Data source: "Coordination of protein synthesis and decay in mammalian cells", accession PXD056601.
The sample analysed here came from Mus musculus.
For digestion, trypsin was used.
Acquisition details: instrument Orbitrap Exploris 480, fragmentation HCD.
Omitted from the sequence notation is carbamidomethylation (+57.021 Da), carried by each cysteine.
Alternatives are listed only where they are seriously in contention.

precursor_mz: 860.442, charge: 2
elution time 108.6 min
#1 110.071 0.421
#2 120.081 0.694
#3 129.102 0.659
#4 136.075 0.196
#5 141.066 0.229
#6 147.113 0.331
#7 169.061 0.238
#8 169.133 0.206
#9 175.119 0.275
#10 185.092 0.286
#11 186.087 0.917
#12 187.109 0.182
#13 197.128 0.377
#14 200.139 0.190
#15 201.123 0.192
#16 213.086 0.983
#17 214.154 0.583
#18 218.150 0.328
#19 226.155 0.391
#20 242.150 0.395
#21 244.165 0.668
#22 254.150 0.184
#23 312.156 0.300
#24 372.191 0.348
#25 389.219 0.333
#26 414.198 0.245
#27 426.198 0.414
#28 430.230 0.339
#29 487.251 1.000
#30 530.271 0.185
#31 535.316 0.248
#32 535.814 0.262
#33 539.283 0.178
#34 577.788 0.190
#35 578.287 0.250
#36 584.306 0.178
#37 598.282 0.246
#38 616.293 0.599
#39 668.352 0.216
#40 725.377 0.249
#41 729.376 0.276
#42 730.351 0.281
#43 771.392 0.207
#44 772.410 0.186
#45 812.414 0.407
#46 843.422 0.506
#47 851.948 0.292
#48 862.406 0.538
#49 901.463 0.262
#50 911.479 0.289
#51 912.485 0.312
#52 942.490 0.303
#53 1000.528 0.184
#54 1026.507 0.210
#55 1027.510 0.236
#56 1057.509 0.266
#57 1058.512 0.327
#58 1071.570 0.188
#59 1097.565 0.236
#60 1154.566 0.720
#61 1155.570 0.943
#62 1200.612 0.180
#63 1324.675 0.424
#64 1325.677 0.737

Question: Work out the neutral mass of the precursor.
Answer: 1718.869 Da, obtained as 2 × (m/z − 1.00728).

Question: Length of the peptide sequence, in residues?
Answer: Residues: 15.

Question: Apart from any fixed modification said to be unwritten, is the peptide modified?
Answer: No, there is none to report.

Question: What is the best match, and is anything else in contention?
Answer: QLFMEAVEQSEALPK
Match probability: 0.90

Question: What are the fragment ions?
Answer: 120.081 [immonium F], 129.102 [y1-H2O], 147.113 [y1], 214.154 [a2], 226.155 [y2-H2O], 242.150 [b2], 244.165 [y2], 372.191 [b3-NH3], 389.219 [b3], 772.410 [y7], 901.463 [y8], 1000.528 [y9], 1071.570 [y10], 1200.612 [y11]

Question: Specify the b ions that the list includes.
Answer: b2 and b3.